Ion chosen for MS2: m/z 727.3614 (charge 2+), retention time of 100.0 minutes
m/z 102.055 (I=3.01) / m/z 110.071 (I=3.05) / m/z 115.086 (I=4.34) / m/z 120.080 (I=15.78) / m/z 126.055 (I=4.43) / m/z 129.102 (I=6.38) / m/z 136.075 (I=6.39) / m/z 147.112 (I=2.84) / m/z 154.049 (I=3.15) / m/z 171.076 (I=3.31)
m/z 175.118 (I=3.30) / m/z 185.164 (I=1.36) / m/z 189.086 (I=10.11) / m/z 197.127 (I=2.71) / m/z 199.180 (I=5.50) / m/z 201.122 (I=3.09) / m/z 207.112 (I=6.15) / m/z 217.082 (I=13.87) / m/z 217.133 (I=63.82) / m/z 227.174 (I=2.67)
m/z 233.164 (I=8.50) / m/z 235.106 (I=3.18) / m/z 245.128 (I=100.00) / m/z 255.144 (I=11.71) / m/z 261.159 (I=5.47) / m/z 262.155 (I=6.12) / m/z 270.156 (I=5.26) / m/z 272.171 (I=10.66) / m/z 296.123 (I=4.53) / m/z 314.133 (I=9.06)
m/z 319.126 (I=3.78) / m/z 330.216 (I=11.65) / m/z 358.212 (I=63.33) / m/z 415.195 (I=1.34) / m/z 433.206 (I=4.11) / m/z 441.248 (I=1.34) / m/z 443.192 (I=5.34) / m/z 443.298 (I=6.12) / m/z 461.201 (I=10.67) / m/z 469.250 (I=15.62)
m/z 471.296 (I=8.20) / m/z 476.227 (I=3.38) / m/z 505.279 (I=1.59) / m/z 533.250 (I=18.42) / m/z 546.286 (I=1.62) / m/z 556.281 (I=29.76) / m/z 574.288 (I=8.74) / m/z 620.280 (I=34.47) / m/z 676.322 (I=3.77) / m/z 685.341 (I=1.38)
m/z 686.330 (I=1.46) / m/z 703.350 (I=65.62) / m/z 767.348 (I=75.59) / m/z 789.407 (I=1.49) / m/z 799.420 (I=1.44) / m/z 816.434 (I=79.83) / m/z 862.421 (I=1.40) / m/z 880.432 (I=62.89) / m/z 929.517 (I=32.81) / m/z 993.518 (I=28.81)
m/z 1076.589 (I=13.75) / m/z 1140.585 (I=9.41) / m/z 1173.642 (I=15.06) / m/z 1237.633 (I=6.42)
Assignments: {"internal PF": 245.128, "b7-H2O": 816.434, "y7": 767.348, "y7-CH4SO": 703.350, "internal PF-CO": 217.133, "internal PFI": 358.212, "y8": 880.432, "y6": 620.280, "y9-CH4SO": 929.517, "b5-H2O": 556.281, "y9": 993.518, "y5": 533.250, "immonium F": 120.080, "y5-CH4SO": 469.250, "y11-CH4SO": 1173.642, "b2": 217.082, "y10-CH4SO": 1076.589, "y2-NH3": 255.144, "b4": 461.201, "y2": 272.171, "a2": 189.086, "y10": 1140.585, "b3": 314.133, "b5": 574.288, "internal FI-CO": 233.164, "internal PFII": 471.296, "y11": 1237.633, "internal FS-CO": 207.112, "internal II-CO": 199.180, "internal FI": 261.159, "b4-H2O": 443.192, "b3-H2O": 296.123, "a4": 433.206, "y4": 476.227, "y1": 175.118, "internal FS": 235.106, "immonium E": 102.055, "internal II": 227.174, "y8-H2O": 862.421}
Rank 1: SEPFIIFSGGM(ox)PR (prob. 99%)
Mods: oxidation on M11
Elemental formula: C66H100N16O19S
Theoretical neutral mass: 1452.7071 Da
Error: +0.8 ppm
Matched intensity: 91%
Cleavages seen: 10 of 12
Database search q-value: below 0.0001
Protein: LLGL (MEDL_1869, A0A8S3PRL2)
Taxon: Mytilus edulis
Measured neutral mass: 1452.708 Da

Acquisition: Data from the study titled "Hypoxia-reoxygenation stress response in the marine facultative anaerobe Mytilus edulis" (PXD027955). Sample species: Mytilus edulis. Recorded for this sample: material: digestive gland mitochondria; extract: phosphoprotein enrichment; treatment: normoxic control. Enzymatic digestion was performed using trypsin. The instrument in this experiment was Q Exactive.